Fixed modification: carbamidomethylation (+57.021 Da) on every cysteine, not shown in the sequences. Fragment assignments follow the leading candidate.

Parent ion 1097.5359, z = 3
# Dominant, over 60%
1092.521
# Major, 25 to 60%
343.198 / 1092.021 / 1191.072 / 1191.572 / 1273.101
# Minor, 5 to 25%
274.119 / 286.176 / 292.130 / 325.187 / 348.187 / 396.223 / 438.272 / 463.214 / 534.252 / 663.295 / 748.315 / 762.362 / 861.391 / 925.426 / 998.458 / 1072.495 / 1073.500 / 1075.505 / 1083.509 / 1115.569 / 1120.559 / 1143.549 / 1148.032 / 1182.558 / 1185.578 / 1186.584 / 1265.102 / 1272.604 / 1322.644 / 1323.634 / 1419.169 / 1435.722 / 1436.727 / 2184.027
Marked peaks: internal GSF-H2O = 274.119, b3 = 286.176, internal GSF = 292.130, b4-H2O = 325.187, b4 = 343.198, y3 = 348.187, b5-H2O = 438.272, y4 = 463.214, y5 = 534.252, y6 = 663.295, y7 = 762.362, y8 = 925.426, y9 = 1072.495, y9 iso1 = 1073.500, y19-NH3^2+ = 1083.509, y19^2+ = 1092.021, y21-NH3^2+ = 1182.558, y10 = 1185.578, y21^2+ = 1191.072, y21^2+ iso1 = 1191.572, y22^2+ = 1272.604, y11 = 1322.644, y12 = 1435.722, y12 iso1 = 1436.727
Proposed sequence: SVVGLGSFYPTPGYSDEVIHLFYVEADNSK
Conf.: 99%
Chemical formula: C152H220N34O48 | Theoretical neutral mass: 3289.5819 Da | Matched intensity: 59% | Backbone bonds with an ion: 15 of 29 | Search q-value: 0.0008 | Stretches of unproven order: S1-V3, L5-F8, P10-T11, P12-V18, N28-K30

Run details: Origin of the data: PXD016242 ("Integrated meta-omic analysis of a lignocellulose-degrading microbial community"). The proteins were cleaved with trypsin. Precursors were fragmented using HCD; instrument: Q Exactive.